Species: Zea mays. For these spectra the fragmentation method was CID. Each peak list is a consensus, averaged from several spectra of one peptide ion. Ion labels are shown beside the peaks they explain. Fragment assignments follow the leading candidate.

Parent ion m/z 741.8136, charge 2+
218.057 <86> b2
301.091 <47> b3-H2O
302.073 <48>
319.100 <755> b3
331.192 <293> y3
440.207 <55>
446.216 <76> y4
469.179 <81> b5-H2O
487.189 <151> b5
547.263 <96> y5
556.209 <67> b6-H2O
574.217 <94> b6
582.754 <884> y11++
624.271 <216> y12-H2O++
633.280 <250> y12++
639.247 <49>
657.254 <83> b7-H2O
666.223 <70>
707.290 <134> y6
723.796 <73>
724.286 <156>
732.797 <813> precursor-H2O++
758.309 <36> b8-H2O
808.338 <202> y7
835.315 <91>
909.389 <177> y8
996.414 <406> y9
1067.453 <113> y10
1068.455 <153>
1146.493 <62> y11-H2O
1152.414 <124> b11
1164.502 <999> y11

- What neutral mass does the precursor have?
  Subtract 1.00728 from the m/z and multiply the result by 2: 1481.613 Da.

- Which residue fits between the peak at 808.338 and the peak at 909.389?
  The interval measures 101.051 and matches threonine (T), residue mass 101.048.

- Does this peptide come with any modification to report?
  Yes. Reportable: carbamidomethylation on C1 and carbamidomethylation on C9.

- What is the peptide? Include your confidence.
  C[Carbamidomethyl]GTPASTTC[Carbamidomethyl]TDPSK 99%